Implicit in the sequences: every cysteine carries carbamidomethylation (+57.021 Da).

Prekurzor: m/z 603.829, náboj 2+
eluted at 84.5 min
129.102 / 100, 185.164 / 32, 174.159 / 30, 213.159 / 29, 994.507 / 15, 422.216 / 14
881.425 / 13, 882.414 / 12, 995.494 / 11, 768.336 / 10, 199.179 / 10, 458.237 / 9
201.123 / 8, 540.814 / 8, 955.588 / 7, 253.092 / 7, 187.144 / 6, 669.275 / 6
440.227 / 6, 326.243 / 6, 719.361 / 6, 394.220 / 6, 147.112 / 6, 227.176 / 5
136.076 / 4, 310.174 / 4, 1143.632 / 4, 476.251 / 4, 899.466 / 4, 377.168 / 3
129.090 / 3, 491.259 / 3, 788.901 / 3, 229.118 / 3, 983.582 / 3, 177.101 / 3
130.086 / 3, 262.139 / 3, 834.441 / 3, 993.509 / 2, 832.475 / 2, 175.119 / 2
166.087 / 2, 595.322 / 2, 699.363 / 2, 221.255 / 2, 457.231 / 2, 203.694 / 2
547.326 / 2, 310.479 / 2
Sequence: VLLLVDDEYK (confidence 90%)
Theoretical neutral mass: 1205.6544 Da
Bonds covered: 6 of 9
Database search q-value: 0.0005
Order not shown by the fragments: V1-L2, D6-E8
Peak assignments:
y(1)-18: 129.102
a(2): 185.164
b(2): 213.159
y(8): 994.507
y(7): 881.425
y(6): 768.336
y(5): 669.275
b(3): 326.243
y(1): 147.112
immonium Y: 136.076
y(2): 310.174
y(1)-17: 130.086
prec-17^2: 595.322

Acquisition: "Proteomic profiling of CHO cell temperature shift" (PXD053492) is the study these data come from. The sample derives from Cricetulus griseus. Sample details: strain: CHO-K1 (monoclonal antibody producing); material: cells; medium: SFM-II; treatment: 37 °C (no shift). Digestion: trypsin. Fragmentation was carried out by HCD, with Orbitrap Eclipse as the instrument.